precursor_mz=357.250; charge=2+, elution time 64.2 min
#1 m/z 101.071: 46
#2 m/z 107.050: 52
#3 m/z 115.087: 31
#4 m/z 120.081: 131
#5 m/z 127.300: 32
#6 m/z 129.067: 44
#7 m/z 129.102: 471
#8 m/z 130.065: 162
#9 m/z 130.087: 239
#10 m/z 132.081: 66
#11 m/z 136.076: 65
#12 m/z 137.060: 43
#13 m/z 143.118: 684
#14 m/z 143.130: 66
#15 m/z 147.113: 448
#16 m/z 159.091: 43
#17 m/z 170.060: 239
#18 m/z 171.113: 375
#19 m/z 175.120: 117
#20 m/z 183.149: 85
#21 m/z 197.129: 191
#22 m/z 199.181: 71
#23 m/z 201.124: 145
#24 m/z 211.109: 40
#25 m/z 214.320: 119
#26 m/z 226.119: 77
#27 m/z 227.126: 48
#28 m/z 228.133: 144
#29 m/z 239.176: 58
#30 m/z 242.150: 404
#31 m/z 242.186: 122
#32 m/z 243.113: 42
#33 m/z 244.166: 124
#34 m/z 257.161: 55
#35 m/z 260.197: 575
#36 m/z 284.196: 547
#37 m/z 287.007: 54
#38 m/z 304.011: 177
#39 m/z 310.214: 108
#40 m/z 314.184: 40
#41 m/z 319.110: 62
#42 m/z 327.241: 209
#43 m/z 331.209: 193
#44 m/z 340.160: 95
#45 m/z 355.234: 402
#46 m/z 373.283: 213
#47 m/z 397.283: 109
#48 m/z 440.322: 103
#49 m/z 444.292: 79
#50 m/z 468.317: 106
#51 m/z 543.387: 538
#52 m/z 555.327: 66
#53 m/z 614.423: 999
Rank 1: VAGLLLK [confident, 99%]
Molecular formula: C34H64N8O8 | Cleavages seen: 6 of 6 | Measured neutral mass: 712.485 Da | Order not shown by the fragments: none
Peak labels:
- y6, 614.423
- a2, 143.118
- y2, 260.197
- internal-GLL, 284.196
- y5, 543.387
- y1-H2O, 129.102
- y1, 147.113
- internal-AGL, 242.150
- internal-AGLL, 355.234
- b2, 171.113
- y1-NH3, 130.087
- y3, 373.283
- b3, 228.133
- y2-H2O, 242.186
- internal-GLLL, 397.283
- internal-AG-CO, 101.071
- internal-AG, 129.067

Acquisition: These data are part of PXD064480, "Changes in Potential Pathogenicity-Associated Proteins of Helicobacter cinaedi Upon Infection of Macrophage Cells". The sample material stems from Helicobacter cinaedi CCUG 18818 = ATCC BAA-847. The sample: strain: ATCC BAA-847. Digestion of the proteins employed trypsin. The mass spectrometer used for acquisition was Q Exactive HF.